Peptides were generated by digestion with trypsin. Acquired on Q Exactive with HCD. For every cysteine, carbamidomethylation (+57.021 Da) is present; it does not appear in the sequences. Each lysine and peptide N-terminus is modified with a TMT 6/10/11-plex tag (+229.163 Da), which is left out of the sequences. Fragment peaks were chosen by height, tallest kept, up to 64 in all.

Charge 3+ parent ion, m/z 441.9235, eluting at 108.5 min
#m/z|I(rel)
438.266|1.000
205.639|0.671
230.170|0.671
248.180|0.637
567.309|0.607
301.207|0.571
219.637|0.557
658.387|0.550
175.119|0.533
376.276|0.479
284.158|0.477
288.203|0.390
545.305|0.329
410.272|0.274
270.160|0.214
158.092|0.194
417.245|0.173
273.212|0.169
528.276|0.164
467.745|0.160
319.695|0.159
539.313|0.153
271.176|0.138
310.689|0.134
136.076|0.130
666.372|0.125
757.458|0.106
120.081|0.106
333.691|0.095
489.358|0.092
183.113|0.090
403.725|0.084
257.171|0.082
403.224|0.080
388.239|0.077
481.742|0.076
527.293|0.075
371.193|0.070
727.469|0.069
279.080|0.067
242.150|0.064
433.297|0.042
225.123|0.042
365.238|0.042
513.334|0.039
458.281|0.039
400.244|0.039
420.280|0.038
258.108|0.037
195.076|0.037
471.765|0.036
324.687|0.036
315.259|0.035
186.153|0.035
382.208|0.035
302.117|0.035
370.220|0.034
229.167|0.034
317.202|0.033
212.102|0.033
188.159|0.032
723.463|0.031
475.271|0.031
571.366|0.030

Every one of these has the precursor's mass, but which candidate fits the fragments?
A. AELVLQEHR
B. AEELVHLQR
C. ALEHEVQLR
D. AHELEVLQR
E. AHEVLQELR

E - AHEVLQELR. How many b and y ions does each candidate match? 2 for A, 2 for B, 3 for C, 7 for D and 13 for E.

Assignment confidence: near certain
Fragment annotation: y1-NH3 (158.09) | y1 (175.12) | b2++ (219.64) | tag ion (230.17) | int LQ (242.15) | int QE (258.11) | y2-NH3 (271.18) | a1 (273.21) | b3++ (284.16) | y2 (288.20) | b1 (301.21) | b4-H2O++ (324.69) | b4++ (333.69) | int LQE (371.19) | a2 (410.27) | y3 (417.25) | b2 (438.27) | y4-H2O (527.29) | y4-NH3 (528.28) | a3 (539.31) | y4 (545.31) | b3 (567.31) | y5 (658.39) | b4 (666.37) | y6 (757.46)